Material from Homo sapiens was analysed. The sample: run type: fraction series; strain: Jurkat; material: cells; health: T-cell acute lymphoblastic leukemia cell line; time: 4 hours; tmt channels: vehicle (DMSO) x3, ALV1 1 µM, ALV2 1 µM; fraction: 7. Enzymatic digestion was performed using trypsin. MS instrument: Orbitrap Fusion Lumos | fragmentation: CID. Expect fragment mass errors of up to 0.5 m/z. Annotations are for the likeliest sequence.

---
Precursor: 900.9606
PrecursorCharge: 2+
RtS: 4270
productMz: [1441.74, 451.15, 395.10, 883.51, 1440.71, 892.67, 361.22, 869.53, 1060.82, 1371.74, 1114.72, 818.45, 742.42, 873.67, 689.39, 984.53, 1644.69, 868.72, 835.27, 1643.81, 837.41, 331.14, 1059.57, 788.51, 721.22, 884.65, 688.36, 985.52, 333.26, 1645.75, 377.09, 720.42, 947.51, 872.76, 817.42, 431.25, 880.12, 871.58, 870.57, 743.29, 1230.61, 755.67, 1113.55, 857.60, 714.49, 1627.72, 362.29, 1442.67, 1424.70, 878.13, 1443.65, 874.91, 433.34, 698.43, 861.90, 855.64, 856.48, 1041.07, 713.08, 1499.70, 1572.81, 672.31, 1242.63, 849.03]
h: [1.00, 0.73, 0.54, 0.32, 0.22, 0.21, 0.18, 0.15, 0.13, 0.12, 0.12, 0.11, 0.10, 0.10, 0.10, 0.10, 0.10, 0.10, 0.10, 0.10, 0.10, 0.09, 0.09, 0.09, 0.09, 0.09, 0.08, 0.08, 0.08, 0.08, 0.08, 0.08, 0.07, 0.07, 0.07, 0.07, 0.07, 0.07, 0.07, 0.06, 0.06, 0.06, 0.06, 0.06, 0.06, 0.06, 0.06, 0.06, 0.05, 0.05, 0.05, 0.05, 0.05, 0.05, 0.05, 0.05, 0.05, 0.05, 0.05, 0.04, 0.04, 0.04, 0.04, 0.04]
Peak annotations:
mz,ion
431.25,y3 +QQR
688.36,y5 +QE
817.42,y6 +E
1059.57,y8 +LE
672.31,y11^2 +NGI
1440.71,y12 +P
721.22,y12^2
361.22,b1 +(+229.16)-M
742.42,b5
855.64,b6 +L
984.53,b7 +E
1113.55,b8 +E
837.41,b6-H2O
333.26,a1
714.49,a5
362.29,b1 iso1
743.29,b5 iso1
Best match: (+229.16)-MPNGILEEQEQQR
Estimated confidence: 99%
Also possible: n/a
Modified residues: a TMT 6/10/11-plex tag on the N-terminus
Molecular formula: C72[13C]4H126N21[15N]O26S
Bonds covered: 7 of 12
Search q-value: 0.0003
Neutral mass: 1799.907 Da